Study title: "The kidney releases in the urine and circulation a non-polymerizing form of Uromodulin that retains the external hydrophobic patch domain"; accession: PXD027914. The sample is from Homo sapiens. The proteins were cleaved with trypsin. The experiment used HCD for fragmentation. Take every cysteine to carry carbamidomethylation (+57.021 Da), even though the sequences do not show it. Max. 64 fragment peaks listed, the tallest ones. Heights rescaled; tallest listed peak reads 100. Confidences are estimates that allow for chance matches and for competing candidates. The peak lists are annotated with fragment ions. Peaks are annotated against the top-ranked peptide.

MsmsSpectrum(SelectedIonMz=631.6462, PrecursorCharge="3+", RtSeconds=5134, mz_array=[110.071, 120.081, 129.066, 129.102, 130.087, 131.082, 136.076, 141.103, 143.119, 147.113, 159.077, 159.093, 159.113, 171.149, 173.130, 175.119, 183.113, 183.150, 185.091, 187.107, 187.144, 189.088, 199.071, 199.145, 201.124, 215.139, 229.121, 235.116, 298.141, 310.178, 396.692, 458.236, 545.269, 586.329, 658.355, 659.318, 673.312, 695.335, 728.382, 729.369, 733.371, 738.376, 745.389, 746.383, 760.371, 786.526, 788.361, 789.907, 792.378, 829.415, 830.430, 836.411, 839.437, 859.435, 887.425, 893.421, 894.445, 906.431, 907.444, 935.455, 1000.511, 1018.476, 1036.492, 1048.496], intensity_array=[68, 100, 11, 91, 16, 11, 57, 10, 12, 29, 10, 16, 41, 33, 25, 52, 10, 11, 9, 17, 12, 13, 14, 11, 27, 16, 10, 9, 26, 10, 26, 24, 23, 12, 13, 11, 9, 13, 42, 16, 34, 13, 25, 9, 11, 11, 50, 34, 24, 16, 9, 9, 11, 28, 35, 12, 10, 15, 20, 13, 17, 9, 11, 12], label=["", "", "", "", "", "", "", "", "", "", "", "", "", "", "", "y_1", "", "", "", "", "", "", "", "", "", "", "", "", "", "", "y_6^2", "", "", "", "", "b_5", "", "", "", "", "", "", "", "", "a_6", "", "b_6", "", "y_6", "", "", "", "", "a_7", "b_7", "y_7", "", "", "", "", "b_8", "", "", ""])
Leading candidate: MREIEEVLTPEM[Oxidation]LMR
Assignment confidence: leaning, 65%
Other contenders: MREIEEVLTPEMLM[Oxidation]R (doubtful, 30%)
These differ only in where the modification sits.
Taxon: Homo sapiens; Neutral mass: 1891.917 Da